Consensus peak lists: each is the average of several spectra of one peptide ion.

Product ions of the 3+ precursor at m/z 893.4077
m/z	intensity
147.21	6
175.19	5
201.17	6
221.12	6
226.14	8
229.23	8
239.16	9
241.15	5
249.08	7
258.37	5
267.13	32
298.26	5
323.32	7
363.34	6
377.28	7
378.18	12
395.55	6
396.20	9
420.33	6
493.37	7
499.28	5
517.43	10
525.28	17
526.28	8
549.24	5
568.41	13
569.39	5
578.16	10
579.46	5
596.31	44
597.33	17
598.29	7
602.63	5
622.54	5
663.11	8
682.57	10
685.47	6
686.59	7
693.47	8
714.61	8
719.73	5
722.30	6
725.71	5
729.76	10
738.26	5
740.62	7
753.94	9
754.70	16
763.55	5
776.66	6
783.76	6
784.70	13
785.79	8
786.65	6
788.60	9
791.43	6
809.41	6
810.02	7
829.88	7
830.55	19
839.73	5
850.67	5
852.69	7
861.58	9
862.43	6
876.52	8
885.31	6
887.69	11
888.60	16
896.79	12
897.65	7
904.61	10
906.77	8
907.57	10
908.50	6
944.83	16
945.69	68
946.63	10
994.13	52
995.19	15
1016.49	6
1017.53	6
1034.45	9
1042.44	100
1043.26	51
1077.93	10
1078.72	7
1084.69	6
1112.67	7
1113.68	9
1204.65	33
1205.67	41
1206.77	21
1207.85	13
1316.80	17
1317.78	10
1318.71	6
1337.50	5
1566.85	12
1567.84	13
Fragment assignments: 175.19 y1, 239.16 a2, 249.08 b2-H2O, 267.13 b2, 378.18 b3-H2O, 396.20 b3, 493.37 y4, 525.28 b4, 526.28 b4 isotope, 568.41 a5, 578.16 b5-H2O, 596.31 b5, 597.33 b5 isotope, 693.47 b6, 729.76 b20^3 or b13-NH3^2, 896.79 y16^2, 907.57 y8, 908.50 y8 isotope, 944.83 y17^2, 1042.44 y19^2, 1077.93 y20^2, 1112.67 b10, 1204.65 y11, 1566.85 y14, 1567.84 y14 isotope
Candidate peptides:
1. HEEEAPPPPQPQHPLSPMGEAC(+57.02)SR (firm)
Mods: carbamidomethylation on C22
Elemental formula: C113H172N34O38S2
Intensity explained: 36%

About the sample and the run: Source organism: Zea mays. How were the ions fragmented? By HCD. Fragment m/z values are accurate only to about 0.5.